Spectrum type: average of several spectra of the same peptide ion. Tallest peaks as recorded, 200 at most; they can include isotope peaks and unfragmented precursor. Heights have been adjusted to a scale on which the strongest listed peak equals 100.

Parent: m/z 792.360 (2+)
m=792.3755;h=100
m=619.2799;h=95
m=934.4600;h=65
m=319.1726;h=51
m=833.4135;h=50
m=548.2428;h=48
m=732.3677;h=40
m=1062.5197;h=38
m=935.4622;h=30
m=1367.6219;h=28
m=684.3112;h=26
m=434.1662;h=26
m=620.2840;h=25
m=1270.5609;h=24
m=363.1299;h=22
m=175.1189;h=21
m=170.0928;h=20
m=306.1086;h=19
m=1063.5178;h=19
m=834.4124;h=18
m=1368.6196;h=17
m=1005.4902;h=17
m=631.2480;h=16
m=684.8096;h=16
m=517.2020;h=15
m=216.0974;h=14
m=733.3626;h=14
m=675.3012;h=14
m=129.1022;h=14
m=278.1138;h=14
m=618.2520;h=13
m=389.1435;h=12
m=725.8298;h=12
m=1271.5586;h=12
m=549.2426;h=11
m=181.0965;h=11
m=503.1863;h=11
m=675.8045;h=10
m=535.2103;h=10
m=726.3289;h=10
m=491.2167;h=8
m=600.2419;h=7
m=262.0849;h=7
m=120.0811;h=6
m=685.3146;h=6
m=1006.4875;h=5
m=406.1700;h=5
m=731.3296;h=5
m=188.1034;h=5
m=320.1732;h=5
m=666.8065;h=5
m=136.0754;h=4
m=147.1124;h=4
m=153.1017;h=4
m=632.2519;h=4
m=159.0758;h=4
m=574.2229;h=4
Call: (+45.99)-GGTPYGATTIAGGDGSR, probability 0.99
Modifications: methylthio (MMTS) blocking on the N-terminus
Matched intensity: 52%
Organism: Escherichia coli
Order not shown by the fragments: G1-T3, P4-Y5, G13-D14, G15-S16
Explained peaks:
175.1189,y1
319.1726,y3
491.2167,y5
548.2428,y6
619.2799,y7
732.3677,y8
833.4135,y9
934.4600,y10
1005.4902,y11
1062.5197,y12
262.0849,b3
159.0758,internal GT
136.0754,Imm-Y
320.1732,y3 isotope
549.2426,y6 isotope
620.2840,y7 isotope
733.3626,y8 isotope
834.4124,y9 isotope
935.4622,y10 isotope
1006.4875,y11 isotope
1063.5178,y12 isotope

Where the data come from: The biological source of the sample is Escherichia coli. Frag. method: HCD.